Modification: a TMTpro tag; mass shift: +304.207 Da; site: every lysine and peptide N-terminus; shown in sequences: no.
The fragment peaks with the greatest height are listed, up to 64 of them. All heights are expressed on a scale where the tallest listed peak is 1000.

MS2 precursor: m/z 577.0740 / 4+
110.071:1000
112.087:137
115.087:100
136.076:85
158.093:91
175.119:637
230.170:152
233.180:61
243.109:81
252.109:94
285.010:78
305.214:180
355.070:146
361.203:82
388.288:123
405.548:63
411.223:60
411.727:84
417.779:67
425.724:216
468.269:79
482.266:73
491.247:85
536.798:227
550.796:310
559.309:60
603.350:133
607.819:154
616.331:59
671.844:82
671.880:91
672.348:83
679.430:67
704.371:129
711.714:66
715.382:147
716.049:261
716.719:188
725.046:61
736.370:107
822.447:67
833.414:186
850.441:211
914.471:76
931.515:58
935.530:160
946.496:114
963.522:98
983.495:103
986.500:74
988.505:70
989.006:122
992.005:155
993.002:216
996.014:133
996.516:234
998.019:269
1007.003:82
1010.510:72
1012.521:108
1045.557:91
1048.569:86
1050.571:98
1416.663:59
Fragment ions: 175.119 is y1, 417.779 is y4(2+), 603.350 is y7(2+), 671.880 is y8(2+), 361.203 is b3(2+), 850.441 is b4, 425.724 is b4(2+), 963.522 is b5, 482.266 is b5(2+), 550.796 is b6(2+), 607.819 is b7(2+), 405.548 is b7(3+), 671.844 is b8(2+), 736.370 is b9(2+), 491.247 is b9(3+), 158.093 is y1-17, 914.471 is y12-17(2+), 704.371 is b3-17, 833.414 is b4-17, 946.496 is b5-17, 822.447 is a4, 935.530 is a5, 243.109 is internal NQ, 252.109 is internal HN, 110.071 is immonium H, 112.087 is immonium R-17, 305.214 is tag ion, 672.348 is b8(2+) M+1
Rank 1: RMEELHNQEVQKR
Confidence in the match: confident
Modified residues: only the fixed ones
Formula: C85[13C]14H167N27[15N]4O29S
Monoisotopic mass: 2304.2618 Da
Error: +2.2 ppm
Protein match: Non-POU domain-containing octamer-binding protein (NONO, Q15233)
Residues: 325-337
Species: Homo sapiens
Observed mass: 2304.267 Da
Stretches of unproven order: R1-E3, V10-K12

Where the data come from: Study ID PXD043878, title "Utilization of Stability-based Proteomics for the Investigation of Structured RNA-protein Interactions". Sample: Homo sapiens. Sample conditions: strain: LNCaP; material: nuclear lysate. Digestion enzyme: trypsin. The mass spectrometer used was Orbitrap Exploris 480, with HCD as the fragmentation method.